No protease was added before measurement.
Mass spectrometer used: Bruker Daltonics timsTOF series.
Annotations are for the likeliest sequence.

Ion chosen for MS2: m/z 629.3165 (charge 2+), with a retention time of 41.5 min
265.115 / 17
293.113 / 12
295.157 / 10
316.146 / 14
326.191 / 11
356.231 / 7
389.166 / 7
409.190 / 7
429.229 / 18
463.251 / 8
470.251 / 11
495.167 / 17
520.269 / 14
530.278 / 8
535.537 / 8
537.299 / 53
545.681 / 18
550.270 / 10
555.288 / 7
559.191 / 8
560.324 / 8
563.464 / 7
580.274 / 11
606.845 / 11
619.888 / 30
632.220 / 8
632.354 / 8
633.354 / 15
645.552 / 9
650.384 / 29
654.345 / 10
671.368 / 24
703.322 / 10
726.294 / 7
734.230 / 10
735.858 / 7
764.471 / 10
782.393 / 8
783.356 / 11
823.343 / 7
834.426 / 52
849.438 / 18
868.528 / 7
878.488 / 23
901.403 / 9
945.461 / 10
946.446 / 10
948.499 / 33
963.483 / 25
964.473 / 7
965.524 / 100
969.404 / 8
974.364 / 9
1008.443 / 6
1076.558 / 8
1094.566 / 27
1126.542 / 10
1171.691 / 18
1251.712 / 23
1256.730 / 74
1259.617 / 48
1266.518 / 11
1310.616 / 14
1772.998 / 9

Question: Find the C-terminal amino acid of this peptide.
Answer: Leucine or isoleucine, written L/I.

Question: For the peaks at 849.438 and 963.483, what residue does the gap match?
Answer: A gap of 114.045 fits asparagine (N), residue mass 114.043.

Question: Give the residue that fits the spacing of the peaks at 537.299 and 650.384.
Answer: gap=113.085; residue=leucine or isoleucine (L/I); residue mass=113.084

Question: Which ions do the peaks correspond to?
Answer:
| m/z | ion |
|---|---|
| 295.157 | y2 |
| 537.299 | y4 |
| 650.384 | y5 |
| 878.488 | y7 |
| 965.524 | y8 |
| 1094.566 | y9 |
| 293.113 | b2 |
| 495.167 | b4 |
| 849.438 | b7 |
| 963.483 | b8 |
| 1126.542 | b9 |
| 520.269 | y4-17 |
| 633.354 | y5-17 |
| 948.499 | y8-17 |
| 1076.558 | y9-18 |
| 703.322 | b6-18 |
| 945.461 | b8-18 |
| 946.446 | b8-17 |
| 265.115 | a2 |
| 316.146 | int(SDI) |
| 356.231 | int(LKN) |
| 429.229 | int(SDIL) |
| 964.473 | b8 isotope |

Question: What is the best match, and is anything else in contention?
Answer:
1) YESDILKNYL, 0.99